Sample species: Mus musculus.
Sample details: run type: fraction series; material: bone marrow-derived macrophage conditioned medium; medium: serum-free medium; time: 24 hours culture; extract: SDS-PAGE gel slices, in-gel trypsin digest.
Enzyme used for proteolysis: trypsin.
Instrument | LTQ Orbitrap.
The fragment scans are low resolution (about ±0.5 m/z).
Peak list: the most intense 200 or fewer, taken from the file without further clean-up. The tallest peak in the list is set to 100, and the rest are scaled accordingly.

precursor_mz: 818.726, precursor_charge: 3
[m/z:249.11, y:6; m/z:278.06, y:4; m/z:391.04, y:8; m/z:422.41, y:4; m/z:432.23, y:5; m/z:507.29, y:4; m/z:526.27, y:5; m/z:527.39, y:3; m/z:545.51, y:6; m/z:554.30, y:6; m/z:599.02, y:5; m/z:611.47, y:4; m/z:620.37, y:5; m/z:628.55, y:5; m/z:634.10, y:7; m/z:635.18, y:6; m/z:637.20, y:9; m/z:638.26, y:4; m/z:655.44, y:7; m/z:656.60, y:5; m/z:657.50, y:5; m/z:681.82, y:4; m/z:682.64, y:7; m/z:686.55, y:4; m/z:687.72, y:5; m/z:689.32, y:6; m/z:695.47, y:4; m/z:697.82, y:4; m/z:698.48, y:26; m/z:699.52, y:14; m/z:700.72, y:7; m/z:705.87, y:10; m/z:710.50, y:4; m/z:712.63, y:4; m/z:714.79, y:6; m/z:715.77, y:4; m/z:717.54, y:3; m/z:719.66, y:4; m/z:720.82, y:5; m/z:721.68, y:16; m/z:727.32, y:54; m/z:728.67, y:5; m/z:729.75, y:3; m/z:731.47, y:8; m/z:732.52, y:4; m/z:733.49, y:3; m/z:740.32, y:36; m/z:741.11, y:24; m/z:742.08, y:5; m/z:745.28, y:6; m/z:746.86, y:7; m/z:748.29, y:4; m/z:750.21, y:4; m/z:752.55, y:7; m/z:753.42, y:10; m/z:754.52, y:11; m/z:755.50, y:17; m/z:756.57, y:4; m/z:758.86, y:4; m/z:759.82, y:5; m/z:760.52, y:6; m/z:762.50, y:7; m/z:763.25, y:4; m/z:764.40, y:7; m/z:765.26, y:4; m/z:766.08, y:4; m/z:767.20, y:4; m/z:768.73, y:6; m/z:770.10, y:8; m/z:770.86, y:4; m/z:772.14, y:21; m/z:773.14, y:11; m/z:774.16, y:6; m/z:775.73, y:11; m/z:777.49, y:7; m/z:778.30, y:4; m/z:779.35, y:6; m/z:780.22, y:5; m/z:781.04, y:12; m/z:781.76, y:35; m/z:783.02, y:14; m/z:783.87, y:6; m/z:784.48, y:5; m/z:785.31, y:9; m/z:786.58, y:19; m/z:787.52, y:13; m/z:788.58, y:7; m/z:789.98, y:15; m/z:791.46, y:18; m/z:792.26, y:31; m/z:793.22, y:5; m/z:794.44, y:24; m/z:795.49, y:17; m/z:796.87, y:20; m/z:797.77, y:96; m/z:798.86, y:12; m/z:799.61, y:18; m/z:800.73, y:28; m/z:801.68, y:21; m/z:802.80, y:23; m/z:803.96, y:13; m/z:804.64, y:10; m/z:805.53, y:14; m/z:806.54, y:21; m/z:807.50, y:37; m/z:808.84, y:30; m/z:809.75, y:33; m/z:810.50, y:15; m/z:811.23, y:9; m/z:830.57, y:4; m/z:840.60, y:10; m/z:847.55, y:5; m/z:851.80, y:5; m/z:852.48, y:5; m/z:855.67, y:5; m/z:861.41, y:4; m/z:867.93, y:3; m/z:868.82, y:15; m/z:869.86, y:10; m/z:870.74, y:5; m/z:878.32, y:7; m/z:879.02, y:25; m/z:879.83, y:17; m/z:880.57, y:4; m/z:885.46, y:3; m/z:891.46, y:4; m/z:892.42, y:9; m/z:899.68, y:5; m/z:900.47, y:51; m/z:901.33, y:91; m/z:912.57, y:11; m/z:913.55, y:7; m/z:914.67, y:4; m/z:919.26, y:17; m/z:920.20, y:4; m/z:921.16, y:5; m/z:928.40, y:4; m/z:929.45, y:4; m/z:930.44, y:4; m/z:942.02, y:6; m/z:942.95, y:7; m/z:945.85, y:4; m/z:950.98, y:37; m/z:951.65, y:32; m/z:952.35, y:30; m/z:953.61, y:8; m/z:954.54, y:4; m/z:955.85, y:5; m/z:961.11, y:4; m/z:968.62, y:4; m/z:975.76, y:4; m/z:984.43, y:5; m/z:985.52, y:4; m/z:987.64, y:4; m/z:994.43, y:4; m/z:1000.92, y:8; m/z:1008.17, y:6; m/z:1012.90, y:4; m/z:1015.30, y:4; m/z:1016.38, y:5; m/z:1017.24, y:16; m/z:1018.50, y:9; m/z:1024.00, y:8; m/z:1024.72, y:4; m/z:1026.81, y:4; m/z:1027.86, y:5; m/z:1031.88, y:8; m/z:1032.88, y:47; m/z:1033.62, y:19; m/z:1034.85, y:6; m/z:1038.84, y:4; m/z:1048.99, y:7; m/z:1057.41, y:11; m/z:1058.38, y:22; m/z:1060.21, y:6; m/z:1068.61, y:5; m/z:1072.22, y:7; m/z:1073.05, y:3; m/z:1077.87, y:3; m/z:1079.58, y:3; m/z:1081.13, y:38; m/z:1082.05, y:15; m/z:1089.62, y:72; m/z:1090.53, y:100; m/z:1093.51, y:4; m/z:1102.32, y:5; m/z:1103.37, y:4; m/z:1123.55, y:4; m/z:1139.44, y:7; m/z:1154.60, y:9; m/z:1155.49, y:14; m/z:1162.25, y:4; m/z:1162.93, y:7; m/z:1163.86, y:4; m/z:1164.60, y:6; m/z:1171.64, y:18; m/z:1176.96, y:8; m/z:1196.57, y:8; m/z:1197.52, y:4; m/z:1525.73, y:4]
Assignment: IYNYTPDM[Oxidation]KREDVDYIFQK (99%)
Modified residues: oxidation on M8
Elemental formula: C111H164N26O35S
Explained intensity: 21%
Source protein: Macrophage metalloelastase (Mmp12, P34960)
Residues: 122-140
Observed mass: 2453.156 Da
Labelled peaks:
| m/z | ion |
|---|---|
| 391.04 | b3 |
| 554.30 | b4 |
| 637.20 | b5-H2O |
| 655.44 | b5 |
| 698.48 | y5 |
| 699.52 | y5 isotope |
| 772.14 | b12++ |
| 794.44 | y12++ |
| 879.02 | b14++ |
| 900.47 | y14++ |
| 912.57 | y7 |
| 913.55 | y7 isotope |
| 950.98 | y15++ |
| 1017.24 | b16++ |
| 1032.88 | y16++ |
| 1089.62 | y17++ |
| 1090.53 | b17++ |
| 1154.60 | b18++ |